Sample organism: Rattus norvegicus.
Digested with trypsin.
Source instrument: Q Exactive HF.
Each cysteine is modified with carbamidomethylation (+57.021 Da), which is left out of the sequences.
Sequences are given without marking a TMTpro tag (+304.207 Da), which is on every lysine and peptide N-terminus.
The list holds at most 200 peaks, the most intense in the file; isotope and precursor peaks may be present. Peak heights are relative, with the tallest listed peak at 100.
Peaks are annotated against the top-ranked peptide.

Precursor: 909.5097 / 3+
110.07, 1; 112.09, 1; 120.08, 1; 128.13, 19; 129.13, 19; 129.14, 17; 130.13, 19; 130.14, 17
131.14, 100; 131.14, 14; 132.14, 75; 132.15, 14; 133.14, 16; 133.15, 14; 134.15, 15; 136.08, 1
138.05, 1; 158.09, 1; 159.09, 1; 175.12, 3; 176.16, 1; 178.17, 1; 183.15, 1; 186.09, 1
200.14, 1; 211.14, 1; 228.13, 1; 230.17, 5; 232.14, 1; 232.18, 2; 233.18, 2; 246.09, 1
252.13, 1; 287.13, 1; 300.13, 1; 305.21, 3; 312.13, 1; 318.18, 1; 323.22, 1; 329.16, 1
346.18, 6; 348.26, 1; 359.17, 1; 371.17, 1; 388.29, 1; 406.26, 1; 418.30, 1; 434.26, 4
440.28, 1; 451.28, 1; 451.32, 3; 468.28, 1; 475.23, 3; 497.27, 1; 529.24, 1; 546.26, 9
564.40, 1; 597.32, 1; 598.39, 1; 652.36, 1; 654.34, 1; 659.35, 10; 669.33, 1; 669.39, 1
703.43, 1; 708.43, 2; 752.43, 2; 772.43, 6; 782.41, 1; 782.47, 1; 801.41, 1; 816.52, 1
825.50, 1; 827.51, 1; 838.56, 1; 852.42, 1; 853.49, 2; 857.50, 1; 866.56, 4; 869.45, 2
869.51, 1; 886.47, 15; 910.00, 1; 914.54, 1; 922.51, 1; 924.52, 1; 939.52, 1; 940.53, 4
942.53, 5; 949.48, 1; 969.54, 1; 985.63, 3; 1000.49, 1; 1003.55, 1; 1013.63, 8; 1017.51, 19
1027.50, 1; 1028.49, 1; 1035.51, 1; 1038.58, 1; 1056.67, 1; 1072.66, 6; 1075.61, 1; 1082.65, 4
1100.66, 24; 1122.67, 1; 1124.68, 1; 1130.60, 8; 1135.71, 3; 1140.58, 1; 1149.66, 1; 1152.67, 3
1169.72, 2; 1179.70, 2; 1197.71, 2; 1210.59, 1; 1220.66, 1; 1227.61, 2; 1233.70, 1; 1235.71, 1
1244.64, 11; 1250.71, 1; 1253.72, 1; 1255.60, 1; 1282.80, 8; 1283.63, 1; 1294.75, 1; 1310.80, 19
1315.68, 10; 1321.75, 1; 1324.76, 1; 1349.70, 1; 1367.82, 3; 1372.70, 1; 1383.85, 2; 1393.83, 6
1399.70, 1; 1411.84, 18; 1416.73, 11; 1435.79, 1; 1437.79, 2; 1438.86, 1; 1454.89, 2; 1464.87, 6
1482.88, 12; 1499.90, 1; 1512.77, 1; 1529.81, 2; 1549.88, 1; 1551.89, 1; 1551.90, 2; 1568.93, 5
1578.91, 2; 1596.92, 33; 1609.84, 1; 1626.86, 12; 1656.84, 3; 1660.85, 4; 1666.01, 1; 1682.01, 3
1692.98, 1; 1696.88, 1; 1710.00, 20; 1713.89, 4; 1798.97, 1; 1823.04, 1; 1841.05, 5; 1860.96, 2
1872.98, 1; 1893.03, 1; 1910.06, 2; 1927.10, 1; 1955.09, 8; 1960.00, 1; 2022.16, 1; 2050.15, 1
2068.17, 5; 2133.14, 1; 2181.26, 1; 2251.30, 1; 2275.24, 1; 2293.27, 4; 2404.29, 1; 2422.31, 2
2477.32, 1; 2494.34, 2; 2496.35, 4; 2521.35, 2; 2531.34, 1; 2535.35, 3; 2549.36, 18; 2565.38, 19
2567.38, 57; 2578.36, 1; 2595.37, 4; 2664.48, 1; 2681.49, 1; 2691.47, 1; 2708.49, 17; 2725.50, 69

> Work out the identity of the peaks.
y1 at 175.12 | y2 at 232.14 | y3 at 346.18 | y4 at 475.23 | y5 at 546.26 | y6 at 659.35 | y7 at 772.43 | y8 at 886.47 | y9 at 1017.51 | y10 at 1130.60 | y11 at 1244.64 | y12 at 1315.68 | y13 at 1416.73 | y14 at 1529.81 | y15 at 1626.86 | y16 at 1713.89 | y17 at 1860.96 | y18 at 2293.27 | b1 at 434.26 | b2 at 866.56 | b3 at 1013.63 | b4 at 1100.66 | b5 at 1197.71 | b6 at 1310.80 | b7 at 1411.84 | b8 at 1482.88 | b9 at 1596.92 | b10 at 1710.00 | b11 at 1841.05 | b12 at 1955.09 | b13 at 2068.17 | b14 at 2181.26 | y1-NH3 at 158.09 | y3-NH3 at 329.16 | y5-NH3 at 529.24 | y8-NH3 at 869.45 | y9-NH3 at 1000.49 | y11-NH3 at 1227.61 | y13-NH3 at 1399.70 | y14-NH3 at 1512.77 | y15-NH3 at 1609.84 | y16-NH3 at 1696.88 | y18-H2O at 2275.24 | b4-H2O at 1082.65 | b5-H2O at 1179.70 | b7-H2O at 1393.83 | b8-H2O at 1464.87 | b9-H2O at 1578.91 | b10-NH3 at 1692.98 | b11-H2O at 1823.04 | b12-NH3++ at 969.54 | b13-H2O at 2050.15 | a1 at 406.26 | a2 at 838.56 | a3 at 985.63 | a4 at 1072.66 | a5 at 1169.72 | a6 at 1282.80 | a7 at 1383.85 | a8 at 1454.89 | a9 at 1568.93 | a10 at 1682.01 | a12 at 1927.10 | internal PL-CO at 183.15 | internal AN at 186.09 | internal NL-CO at 200.14 | internal PL at 211.14 | internal NL at 228.13 | internal MN at 246.09 | internal TAN at 287.13 | internal NLM at 359.17 | internal PLTAN at 497.27 | R-NH3 immonium at 112.09 | F immonium at 120.08 | whole tag at 305.21 | reporter ion at 128.13 | reporter ion at 129.13 | reporter ion at 129.14 | reporter ion at 130.13 | reporter ion at 130.14 | reporter ion at 131.14 | reporter ion at 131.14 | reporter ion at 132.14 | reporter ion at 132.15 | reporter ion at 133.14 | reporter ion at 133.15 | reporter ion at 134.15

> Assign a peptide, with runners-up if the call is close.
EKFSPLTANLMNLLAENGR
ID confidence: 99%

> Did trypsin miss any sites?
1: after K2.